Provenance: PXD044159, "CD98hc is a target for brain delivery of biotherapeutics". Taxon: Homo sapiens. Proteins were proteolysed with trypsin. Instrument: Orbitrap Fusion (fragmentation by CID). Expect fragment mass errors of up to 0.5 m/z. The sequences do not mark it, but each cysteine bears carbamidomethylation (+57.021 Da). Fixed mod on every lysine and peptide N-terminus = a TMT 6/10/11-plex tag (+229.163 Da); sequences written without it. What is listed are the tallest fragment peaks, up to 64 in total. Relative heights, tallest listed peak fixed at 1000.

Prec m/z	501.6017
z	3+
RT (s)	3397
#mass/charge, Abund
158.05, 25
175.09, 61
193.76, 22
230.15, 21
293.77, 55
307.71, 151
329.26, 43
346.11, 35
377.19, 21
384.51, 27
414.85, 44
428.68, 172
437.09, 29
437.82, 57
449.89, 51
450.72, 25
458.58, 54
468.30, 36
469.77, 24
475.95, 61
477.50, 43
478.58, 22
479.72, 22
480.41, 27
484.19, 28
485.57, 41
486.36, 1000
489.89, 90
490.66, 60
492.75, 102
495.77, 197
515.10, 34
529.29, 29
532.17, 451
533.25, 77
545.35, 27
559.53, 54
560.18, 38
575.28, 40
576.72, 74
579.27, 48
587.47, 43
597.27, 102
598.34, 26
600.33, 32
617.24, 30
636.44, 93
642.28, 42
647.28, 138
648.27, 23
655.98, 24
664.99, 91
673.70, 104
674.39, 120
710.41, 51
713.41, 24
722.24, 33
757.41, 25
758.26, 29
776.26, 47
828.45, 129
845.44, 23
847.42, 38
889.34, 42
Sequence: RVELEDWNGR (high)
PTMs: only the fixed ones | Chemical formula: C62[13C]4H104N19[15N]O20 | Calculated monoisotopic mass: 1501.7840 Da | Error: -0.5 ppm | Matched intensity: 56% | Backbone bonds with an ion: 7 of 9 | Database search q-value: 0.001 | Source protein: Fibrinogen gamma chain (FGG, P02679) | Organism: Homo sapiens | Termini: one end was not made by the enzyme
Identified fragments: 175.09 y1, 307.71 b3(2+), 346.11 y3, 428.68 b5(2+), 486.36 b6(2+), 495.77 prec-18(3+), 532.17 y4, 533.25 y4 13C, 597.27 b3-17, 598.34 b3-17 13C, 636.44 b8(2+), 647.28 y5, 648.27 y5 13C, 664.99 b9(2+), 776.26 y6, 889.34 y7